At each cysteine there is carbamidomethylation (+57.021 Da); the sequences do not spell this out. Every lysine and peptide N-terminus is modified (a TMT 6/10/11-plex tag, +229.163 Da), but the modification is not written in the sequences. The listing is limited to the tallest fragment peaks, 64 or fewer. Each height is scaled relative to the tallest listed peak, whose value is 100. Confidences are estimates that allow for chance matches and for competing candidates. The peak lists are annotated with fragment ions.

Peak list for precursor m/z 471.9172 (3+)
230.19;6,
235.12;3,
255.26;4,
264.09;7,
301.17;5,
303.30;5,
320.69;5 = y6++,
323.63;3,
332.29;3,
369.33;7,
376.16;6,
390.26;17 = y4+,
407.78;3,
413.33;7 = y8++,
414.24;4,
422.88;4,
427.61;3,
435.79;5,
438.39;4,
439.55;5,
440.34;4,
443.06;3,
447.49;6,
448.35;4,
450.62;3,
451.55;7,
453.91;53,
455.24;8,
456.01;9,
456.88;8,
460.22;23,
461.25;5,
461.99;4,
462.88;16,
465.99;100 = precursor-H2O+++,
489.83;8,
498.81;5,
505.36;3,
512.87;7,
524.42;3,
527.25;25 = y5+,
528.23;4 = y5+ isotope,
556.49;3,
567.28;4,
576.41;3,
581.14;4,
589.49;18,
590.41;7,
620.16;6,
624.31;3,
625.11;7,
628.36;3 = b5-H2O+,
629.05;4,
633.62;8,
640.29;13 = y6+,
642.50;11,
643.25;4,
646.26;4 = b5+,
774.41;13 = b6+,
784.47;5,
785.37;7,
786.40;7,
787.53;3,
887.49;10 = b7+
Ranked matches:
1. SGSQGQLHSGAR | 99%
Formula: C54[13C]4H97N20[15N]O20 | Explained intensity: 36% | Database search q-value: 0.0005 | Observed mass: 1412.730 Da

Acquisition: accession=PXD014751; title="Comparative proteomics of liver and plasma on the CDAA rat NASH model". The sample derives from Rattus norvegicus. Cleavage enzyme: trypsin. Instrument: Orbitrap Fusion Lumos; fragmentation: CID. Expect fragment mass errors of up to 0.5 m/z.